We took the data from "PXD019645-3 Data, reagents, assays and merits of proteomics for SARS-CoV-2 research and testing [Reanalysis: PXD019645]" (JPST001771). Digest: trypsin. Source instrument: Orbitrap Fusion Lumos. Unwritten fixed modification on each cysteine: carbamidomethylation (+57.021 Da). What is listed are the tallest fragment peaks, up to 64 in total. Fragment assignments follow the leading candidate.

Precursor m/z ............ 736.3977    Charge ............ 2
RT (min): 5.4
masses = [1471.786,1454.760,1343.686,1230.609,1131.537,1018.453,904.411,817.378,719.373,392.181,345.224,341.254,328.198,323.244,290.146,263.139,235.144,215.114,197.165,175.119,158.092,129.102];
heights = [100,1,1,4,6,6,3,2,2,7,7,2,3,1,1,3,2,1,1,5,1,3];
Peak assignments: y1 = 175.119, y2 = 290.146, y8 = 817.378, y9 = 904.411, y10 = 1018.453, y11 = 1131.537, y12 = 1230.609, y13 = 1343.686, b3 = 341.254, y1-NH3 = 158.092, b3-H2O = 323.244, prec = 1471.786
Matches: {"KLVINSGNGAVEDR": "firm"}
Modified residues: none
Elemental formula: C61H106N20O22
Theoretical neutral mass: 1470.7791 Da
Explained intensity: 81%
Cleavages seen: 8 of 13
Precursor neutral mass: 1470.781 Da
Order not shown by the fragments: G7-E12